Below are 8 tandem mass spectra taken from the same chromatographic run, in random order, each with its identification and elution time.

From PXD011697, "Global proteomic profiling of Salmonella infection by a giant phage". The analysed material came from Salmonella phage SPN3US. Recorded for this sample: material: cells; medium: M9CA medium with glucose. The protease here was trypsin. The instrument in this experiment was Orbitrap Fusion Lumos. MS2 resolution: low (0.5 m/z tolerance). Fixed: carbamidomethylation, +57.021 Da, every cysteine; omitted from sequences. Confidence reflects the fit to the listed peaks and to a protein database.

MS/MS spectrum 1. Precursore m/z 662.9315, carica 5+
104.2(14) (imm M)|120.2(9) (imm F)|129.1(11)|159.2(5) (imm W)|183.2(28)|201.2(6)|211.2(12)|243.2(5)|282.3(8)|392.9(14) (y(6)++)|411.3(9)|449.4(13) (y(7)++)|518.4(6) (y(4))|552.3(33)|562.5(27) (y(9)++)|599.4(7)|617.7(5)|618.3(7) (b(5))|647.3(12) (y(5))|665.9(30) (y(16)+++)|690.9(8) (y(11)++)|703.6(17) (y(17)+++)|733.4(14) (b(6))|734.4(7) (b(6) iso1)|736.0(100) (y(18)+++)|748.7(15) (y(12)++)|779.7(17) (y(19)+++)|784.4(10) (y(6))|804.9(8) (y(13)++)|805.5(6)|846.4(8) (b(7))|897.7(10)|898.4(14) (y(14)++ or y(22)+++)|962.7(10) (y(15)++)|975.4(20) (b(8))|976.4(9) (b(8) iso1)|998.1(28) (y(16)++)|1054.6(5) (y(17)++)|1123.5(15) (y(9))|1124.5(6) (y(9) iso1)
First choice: LKNDFDLEMPIAEWLDKEPELHEETLR
Confidence: high
RT: 99.4 min

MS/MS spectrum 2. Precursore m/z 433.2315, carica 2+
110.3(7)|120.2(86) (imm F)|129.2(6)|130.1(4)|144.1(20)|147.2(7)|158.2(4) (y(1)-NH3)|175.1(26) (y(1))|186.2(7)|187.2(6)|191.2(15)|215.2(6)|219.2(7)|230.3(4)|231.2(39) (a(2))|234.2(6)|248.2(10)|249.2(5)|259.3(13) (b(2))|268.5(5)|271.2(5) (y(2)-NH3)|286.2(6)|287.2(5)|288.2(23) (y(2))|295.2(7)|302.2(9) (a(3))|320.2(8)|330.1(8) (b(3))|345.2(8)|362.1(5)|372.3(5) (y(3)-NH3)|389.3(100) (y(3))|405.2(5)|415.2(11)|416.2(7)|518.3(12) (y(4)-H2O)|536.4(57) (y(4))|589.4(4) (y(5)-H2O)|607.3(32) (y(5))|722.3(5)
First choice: (pyro)-QFAFTLR
Confidence: high
RT: 77.6 min

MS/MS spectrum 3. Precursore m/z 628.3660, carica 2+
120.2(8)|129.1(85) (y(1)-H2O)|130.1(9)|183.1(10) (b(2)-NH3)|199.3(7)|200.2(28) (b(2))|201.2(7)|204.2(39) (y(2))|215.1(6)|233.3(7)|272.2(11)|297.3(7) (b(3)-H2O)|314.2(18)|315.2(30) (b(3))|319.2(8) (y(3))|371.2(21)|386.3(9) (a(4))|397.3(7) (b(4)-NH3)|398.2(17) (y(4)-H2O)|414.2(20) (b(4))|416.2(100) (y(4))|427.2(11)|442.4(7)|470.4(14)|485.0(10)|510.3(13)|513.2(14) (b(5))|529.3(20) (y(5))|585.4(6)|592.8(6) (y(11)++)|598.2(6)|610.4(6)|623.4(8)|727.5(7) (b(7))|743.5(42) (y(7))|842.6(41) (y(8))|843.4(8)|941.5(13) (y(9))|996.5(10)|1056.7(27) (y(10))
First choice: AKDVVLTLPDGK
Confidence: high
RT: 49.3 min

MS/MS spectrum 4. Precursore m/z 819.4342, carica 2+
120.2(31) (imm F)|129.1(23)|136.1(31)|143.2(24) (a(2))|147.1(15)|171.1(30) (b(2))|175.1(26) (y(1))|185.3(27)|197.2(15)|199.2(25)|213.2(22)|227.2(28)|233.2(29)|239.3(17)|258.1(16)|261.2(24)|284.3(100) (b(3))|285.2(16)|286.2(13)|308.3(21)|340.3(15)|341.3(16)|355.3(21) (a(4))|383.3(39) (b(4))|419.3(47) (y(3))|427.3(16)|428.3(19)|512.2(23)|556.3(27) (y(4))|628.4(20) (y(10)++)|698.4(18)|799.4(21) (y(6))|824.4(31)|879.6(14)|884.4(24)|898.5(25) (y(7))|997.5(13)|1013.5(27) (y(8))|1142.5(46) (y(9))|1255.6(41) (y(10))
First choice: GILVLEDVNEHPFR
Confidence: high
RT: 73.3 min

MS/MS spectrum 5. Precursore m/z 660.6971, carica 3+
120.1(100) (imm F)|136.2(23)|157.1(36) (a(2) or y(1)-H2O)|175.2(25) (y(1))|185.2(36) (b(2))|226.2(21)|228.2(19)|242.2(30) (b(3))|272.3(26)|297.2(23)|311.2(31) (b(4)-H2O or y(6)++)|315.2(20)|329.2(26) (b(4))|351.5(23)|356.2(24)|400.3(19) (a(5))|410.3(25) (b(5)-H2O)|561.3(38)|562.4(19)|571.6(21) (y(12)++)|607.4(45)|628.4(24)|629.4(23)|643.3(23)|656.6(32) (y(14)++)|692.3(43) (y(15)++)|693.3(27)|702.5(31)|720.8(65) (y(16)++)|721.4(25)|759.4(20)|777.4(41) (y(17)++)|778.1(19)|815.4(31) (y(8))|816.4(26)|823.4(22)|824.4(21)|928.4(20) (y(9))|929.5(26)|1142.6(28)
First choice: IAGSVLGAVAGGVIGHQFGGGR
Confidence: high
RT: 82.9 min

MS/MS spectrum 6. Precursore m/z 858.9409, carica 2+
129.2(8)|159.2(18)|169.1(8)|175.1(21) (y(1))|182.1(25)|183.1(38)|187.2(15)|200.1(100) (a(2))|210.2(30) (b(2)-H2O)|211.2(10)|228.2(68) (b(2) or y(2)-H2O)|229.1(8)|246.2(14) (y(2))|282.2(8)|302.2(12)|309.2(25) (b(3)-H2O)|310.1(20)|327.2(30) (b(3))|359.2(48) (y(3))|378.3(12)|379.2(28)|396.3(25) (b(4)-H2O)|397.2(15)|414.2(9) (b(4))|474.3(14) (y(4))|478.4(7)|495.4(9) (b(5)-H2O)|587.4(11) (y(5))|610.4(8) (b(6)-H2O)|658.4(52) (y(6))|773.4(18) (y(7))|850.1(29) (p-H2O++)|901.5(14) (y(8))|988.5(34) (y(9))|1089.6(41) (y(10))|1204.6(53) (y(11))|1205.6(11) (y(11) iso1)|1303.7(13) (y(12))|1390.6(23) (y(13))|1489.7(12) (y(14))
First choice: QVVSVDTSQDALDIAR
Confidence: high
RT: 62.6 min

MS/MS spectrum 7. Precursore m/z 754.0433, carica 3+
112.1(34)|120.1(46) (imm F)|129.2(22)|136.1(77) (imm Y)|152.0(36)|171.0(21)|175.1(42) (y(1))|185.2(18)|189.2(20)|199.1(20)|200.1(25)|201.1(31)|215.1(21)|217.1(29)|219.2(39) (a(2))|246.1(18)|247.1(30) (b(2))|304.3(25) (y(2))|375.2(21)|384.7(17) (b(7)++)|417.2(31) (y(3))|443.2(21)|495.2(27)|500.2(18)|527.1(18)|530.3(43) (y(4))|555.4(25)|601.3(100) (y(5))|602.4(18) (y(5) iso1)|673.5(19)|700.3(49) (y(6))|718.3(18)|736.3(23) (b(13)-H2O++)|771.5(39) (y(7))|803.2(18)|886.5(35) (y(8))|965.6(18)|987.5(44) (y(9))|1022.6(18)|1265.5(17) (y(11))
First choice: FVSTDFAQVDYTDAVAILER
Confidence: high
RT: 145.2 min

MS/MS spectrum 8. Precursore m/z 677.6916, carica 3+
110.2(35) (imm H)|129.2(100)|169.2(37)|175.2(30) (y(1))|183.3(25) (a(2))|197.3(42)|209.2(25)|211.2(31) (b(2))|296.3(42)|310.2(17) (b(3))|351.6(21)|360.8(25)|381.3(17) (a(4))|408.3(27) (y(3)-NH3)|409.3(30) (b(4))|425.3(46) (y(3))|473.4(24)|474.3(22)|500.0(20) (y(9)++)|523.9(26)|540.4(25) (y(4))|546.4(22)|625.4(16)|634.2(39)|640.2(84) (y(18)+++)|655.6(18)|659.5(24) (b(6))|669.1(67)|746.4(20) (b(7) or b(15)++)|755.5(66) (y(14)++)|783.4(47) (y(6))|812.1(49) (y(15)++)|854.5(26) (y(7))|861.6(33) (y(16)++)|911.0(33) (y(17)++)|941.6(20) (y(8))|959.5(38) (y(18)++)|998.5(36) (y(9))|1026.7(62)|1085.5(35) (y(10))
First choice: IPVVIHSSLSGSANEDHIR
Confidence: high
RT: 52.5 min